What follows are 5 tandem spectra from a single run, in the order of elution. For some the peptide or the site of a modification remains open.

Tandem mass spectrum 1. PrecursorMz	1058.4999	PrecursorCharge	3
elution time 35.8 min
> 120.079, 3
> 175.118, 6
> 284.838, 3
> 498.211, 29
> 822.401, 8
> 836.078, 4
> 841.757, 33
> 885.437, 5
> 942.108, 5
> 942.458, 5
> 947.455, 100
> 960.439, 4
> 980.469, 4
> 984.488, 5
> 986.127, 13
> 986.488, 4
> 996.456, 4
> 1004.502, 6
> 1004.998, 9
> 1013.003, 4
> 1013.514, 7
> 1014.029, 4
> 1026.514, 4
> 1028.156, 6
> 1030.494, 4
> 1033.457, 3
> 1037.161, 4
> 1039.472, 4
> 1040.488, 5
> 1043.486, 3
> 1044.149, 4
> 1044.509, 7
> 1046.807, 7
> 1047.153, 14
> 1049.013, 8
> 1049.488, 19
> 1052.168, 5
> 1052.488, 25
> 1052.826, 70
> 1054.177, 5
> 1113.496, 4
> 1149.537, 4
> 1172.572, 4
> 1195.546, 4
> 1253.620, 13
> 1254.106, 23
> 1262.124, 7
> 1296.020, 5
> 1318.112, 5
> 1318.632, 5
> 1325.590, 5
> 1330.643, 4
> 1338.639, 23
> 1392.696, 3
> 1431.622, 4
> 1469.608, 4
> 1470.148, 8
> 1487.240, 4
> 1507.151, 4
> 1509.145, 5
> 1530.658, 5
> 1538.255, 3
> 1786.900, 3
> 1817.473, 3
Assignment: AFDGMEPLC[Carbamidomethyl]QPGARPALRGLQHASDC[Carbamidomethyl]YR
Chance of being right: 60%
Next best: none in contention
Observed mass: 3172.478 Da
Fragment matches: 175.118 is y(1) +R, 498.211 is y(3) +C[Carbamidomethyl]Y, 822.401 is y(14)++, 1262.124 is y(22)++, 947.455 is y(25)+++ +GME, 1530.658 is b(14), 984.488 is b(18)++, 1013.003 is b(19)++ +G, 1338.639 is b(25)++, 1004.502 is y(18)-NH3++, 1253.620 is y(22)-NH3++, 1318.112 is y(23)-NH3++, 1052.488 is p-H2O+++, 1052.826 is p-NH3+++, 120.079 is immonium F, 1004.998 is y(18)-NH3++ isotope, 1013.514 is b(19)++ isotope

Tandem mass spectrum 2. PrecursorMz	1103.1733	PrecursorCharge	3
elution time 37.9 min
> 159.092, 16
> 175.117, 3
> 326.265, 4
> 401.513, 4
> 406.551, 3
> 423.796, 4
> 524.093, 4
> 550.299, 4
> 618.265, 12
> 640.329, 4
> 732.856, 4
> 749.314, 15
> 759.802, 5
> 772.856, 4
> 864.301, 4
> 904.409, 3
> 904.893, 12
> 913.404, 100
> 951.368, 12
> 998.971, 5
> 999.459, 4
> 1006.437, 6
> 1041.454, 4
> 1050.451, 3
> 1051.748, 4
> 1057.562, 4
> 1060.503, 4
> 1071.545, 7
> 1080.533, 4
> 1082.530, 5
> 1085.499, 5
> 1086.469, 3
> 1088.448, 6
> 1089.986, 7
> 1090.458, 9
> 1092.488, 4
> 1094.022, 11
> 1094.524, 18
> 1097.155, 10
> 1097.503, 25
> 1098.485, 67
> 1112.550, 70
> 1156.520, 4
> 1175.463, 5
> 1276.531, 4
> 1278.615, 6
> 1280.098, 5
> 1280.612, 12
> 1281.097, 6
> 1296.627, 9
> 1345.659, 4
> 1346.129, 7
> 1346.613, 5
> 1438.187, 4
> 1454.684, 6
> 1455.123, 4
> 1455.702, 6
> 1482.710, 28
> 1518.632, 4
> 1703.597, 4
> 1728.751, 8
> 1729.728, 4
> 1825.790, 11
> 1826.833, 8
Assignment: IWQRDLANDPSWPPLNQTSHSDMPEC[Carbamidomethyl]GR
Chance of being right: 90%
Next best: none in contention
Observed mass: 3306.498 Da
Fragment matches: 175.117 is y(1) +R, 618.265 is y(5), 749.314 is y(6) +M, 951.368 is y(8) +SD, 1175.463 is y(10) +SH, 1518.632 is y(13) +NQT, 759.802 is y(13)++, 1728.751 is y(15) +PL, 1825.790 is y(16) +P, 913.404 is y(16)++, 1006.437 is y(17)++ +W, 1098.485 is y(19)++ +PS, 1112.550 is b(9), 1296.627 is b(11) +PS, 1482.710 is b(12) +W, 1280.098 is b(22)++, 904.409 is y(16)-H2O++, 904.893 is y(16)-NH3++, 1041.454 is y(18)-NH3++, 1089.986 is y(19)-NH3++, 1094.524 is b(9)-H2O, 1278.615 is b(11)-H2O, 732.856 is b(12)-H2O++, 1097.155 is p-H2O+++, 1097.503 is p-NH3+++, 550.299 is PPLNQ internal, 159.092 is immonium W

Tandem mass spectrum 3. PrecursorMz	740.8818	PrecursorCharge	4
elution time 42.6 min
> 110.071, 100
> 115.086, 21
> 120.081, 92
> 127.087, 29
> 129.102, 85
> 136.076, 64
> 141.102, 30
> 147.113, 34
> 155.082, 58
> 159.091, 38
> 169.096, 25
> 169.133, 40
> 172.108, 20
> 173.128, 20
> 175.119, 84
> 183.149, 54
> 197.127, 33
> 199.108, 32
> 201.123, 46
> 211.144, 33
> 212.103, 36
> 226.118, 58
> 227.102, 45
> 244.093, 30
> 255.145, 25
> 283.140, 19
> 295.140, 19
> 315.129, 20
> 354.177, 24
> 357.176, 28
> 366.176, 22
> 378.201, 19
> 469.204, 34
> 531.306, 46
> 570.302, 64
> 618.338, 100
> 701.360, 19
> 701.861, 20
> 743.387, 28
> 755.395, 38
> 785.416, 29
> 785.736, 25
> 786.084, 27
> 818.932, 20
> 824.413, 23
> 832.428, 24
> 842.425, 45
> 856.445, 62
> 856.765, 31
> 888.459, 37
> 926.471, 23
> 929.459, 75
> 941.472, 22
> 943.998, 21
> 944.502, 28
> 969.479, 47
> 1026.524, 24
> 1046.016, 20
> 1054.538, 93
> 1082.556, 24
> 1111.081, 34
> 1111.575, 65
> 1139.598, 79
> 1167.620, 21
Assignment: TGPGAQDLLGSINRSQPEPLSSHSGLWR
Chance of being right: 90%
Next best: none in contention
Observed mass: 2959.498 Da
Fragment matches: 175.119 is y(1) +R, 531.306 is y(4) +GLW, 618.338 is y(5) +S, 755.395 is y(6) +H, 378.201 is y(6)++, 842.425 is y(7) +S, 929.459 is y(8) +S, 1139.598 is y(10) +PL, 570.302 is y(10)++, 1054.538 is y(19)++, 1111.081 is y(20)++ +L, 1167.620 is y(21)++ +L, 701.360 is y(26)++++, 824.413 is y(7)-H2O, 1046.016 is y(19)-NH3++, 295.140 is b(4)-H2O, 366.176 is b(5)-H2O, 212.103 is GPG internal, 226.118 is PGA internal, 283.140 is GPGA internal, 315.129 is AQD internal, 354.177 is PGAQ internal, 357.176 is QDL internal, 469.204 is PGAQD internal, 110.071 is immonium H, 159.091 is immonium W, 1111.575 is y(20)++ isotope

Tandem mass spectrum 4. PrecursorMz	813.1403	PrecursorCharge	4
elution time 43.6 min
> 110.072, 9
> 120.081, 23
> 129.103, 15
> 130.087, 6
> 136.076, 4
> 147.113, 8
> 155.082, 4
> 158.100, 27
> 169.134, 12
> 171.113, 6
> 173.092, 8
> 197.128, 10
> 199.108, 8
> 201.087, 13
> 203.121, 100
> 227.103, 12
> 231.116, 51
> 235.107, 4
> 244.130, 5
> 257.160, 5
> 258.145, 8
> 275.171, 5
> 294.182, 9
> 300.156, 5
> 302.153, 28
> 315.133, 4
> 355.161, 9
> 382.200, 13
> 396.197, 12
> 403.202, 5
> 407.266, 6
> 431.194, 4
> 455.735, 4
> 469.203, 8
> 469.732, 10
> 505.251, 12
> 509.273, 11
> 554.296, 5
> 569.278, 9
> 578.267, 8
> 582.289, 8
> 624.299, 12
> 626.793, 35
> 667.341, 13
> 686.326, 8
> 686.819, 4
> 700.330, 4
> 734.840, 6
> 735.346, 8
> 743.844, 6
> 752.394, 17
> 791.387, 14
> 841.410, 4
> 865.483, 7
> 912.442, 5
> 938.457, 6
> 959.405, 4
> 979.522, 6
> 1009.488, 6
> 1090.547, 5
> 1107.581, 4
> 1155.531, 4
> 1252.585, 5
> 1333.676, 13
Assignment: MVAEPPVIC[Carbamidomethyl]SHFAQDFSPEQNIKDSFQK
Chance of being right: 90%
Next best: none in contention
Observed mass: 3248.532 Da
Fragment matches: 147.113 is y(1) +K, 275.171 is y(2) +Q, 509.273 is y(4) +SF, 624.299 is y(5) +D, 752.394 is y(6) +K, 865.483 is y(7) +I, 979.522 is y(8) +N, 1107.581 is y(9) +Q, 554.296 is y(9)++, 1333.676 is y(11) +PE, 667.341 is y(11)++, 231.116 is b(2) +MV, 302.153 is b(3) +A, 431.194 is b(4) +E, 129.103 is y(1)-H2O, 130.087 is y(1)-NH3, 257.160 is y(2)-H2O, 258.145 is y(2)-NH3, 1090.547 is y(9)-NH3, 203.121 is a(2), 403.202 is a(4), 169.134 is PV-CO internal, 171.113 is VA internal, 173.092 is AE-CO internal, 197.128 is PV internal, 199.108 is EP-CO internal, 201.087 is AE internal, 227.103 is EP internal, 235.107 is FS internal, 244.130 is KD internal, 294.182 is PPV internal, 300.156 is VAE internal, 315.133 is AQD internal, 355.161 is PEQ internal, 407.266 is PPVI internal, 469.203 is PEQN internal, 582.289 is PEQNI internal, 110.072 is immonium H, 120.081 is immonium F

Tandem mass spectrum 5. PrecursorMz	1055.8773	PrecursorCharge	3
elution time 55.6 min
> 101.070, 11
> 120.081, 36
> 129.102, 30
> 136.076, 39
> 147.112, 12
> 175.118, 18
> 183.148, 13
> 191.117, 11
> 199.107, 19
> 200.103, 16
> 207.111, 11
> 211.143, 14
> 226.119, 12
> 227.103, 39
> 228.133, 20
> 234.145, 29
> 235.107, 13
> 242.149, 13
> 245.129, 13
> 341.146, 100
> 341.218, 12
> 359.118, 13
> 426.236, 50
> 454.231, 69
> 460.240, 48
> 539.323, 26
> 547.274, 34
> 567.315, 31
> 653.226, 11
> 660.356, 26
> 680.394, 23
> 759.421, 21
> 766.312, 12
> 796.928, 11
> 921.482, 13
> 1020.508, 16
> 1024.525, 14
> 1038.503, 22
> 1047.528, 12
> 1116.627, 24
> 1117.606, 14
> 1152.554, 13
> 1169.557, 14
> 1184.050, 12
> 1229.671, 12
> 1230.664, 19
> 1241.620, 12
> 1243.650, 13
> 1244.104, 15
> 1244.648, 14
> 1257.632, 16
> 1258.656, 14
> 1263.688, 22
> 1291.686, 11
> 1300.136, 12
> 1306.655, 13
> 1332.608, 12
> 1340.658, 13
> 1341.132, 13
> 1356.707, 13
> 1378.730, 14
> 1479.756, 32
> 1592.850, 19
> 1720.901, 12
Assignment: PENILLNEDMYIQITDFGTAKVLSPESK
Chance of being right: 99%
Next best: none in contention
Observed mass: 3164.610 Da
Fragment matches: 147.112 is y(1) +K, 234.145 is y(2) +S, 460.240 is y(4) +PE, 547.274 is y(5) +S, 660.356 is y(6) +L, 759.421 is y(7) +V, 1116.627 is y(11), 1263.688 is y(12) +F, 1378.730 is y(13) +D, 1479.756 is y(14) +T, 1592.850 is y(15) +I, 796.928 is y(15)++, 1720.901 is y(16) +Q, 1300.136 is y(23)++, 1356.707 is y(24)++ +L, 227.103 is b(2) +PE, 341.146 is b(3) +N, 454.231 is b(4) +I, 567.315 is b(5) +L, 680.394 is b(6) +L, 1038.503 is b(9) +NED, 1169.557 is b(10) +M, 1332.608 is b(11) +Y, 129.102 is y(1)-H2O, 1020.508 is b(9)-H2O, 1244.648 is b(22)-H2O++, 199.107 is a(2), 426.236 is a(4), 228.133 is NI internal, 242.149 is IQ internal, 341.218 is NIL internal, 359.118 is NED internal, 101.070 is immonium Q, 120.081 is immonium F, 136.076 is immonium Y

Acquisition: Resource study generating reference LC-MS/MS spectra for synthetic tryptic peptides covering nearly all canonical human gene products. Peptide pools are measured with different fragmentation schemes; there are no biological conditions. Sample conditions: run type: standard. Note that fragmentation was by HCD. Origin: chemical peptide synthesis.